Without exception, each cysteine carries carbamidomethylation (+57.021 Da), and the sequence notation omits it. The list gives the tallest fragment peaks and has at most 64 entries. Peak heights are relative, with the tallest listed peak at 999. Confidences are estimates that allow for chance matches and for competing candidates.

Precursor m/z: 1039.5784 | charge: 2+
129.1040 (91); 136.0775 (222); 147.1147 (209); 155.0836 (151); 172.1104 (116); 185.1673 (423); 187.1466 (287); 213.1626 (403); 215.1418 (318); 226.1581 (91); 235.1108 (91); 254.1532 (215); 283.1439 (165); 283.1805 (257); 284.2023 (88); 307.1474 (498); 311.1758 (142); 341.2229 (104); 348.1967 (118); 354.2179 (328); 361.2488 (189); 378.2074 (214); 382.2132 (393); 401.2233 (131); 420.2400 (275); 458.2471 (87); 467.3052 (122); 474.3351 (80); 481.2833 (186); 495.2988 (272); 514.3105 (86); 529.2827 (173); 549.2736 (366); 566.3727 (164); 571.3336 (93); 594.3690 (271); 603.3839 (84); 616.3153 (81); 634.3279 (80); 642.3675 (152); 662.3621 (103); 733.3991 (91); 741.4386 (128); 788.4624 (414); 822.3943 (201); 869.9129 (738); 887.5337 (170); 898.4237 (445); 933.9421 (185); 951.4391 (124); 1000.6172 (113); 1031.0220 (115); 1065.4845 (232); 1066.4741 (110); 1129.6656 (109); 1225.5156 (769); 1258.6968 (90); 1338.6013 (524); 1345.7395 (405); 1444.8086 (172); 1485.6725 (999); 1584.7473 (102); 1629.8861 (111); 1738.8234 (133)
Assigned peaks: y1 +K = 147.1147 | y3 +TL = 361.2488 | y4 +I = 474.3351 | y5 +E = 603.3839 | y7 +GQ = 788.4624 | y8 +V = 887.5337 | y9 +L = 1000.6172 | y10 +E = 1129.6656 | y11 +E = 1258.6968 | y12 +S = 1345.7395 | y13 +V = 1444.8086 | y15 +GQ = 1629.8861 | b2 +TI = 215.1418 | b3 +Y = 378.2074 | b6 +AGQ = 634.3279 | b7 +V = 733.3991 | y1-H2O = 129.1040 | b6-H2O = 616.3153 | a2 = 187.1466 | IYA internal = 348.1967 | imm(Y) = 136.0775
Proposed peptide: TIYAGQVSEELVGQEITLK
Probability correct: 90%
PTMs: none
Theoretical neutral mass: 2077.0943 Da
Bonds covered: 14 of 18
Source protein: Aspartate--tRNA(Asp/Asn) ligase (aspS, A0AAW9K0X2)
Organism: Carnobacterium maltaromaticum

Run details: Sample details: material: bacterial cells; medium: meat simulation medium; time: exponential growth phase. Peptides were produced with trypsin as the protease. The fragmentation method was HCD, and the measurements were made on Q Exactive HF-X.